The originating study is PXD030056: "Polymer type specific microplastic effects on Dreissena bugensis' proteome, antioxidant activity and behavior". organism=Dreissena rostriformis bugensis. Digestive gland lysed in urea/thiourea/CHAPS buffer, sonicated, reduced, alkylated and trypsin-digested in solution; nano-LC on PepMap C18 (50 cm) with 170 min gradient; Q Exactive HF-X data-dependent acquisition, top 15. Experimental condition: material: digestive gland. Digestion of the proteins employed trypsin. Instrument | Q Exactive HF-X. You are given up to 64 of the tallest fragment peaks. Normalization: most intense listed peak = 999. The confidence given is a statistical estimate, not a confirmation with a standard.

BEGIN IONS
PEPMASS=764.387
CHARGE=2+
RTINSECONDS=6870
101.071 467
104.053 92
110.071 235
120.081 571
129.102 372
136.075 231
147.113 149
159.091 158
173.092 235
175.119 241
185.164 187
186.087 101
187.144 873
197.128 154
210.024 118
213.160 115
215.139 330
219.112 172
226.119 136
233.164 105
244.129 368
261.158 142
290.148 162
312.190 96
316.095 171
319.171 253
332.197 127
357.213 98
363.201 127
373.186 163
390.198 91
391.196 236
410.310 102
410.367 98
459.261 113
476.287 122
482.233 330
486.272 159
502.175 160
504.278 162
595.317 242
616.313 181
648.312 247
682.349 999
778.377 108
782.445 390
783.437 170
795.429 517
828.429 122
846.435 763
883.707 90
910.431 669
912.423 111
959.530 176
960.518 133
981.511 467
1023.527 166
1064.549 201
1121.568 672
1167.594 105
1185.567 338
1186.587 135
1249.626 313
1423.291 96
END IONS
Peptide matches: {"TLQGM(+15.99)WLSLYGSR": "confident, 99%"}
Formula: C68H106N18O20S; Calculated monoisotopic mass: 1526.7551 Da; Share of listed intensity explained: 45%; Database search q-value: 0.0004; Protein match: Enoyl-CoA delta isomerase 1, mitochondrial (DPMN_024506, A0A9D4LPG3); Protein positions: 115-127; Neutral mass: 1526.759 Da; Order taken from the database: T1-L2, G4-M5, G11-S12
Interpreted peaks: 101.071: Q immonium, 104.053: M immonium, 136.075: Y immonium, 159.091: W immonium, 175.119: y1, 187.144: a2, 197.128: b2-H2O, 215.139: b2, 319.171: y3, 482.233: y4, 595.317: y5, 648.312: y11-H2O 2+, 682.349: y6, 795.429: y7, 981.511: y8, 1064.549: y9-CH4SO, 1121.568: y10-CH4SO, 1185.567: y10, 1249.626: y11-CH4SO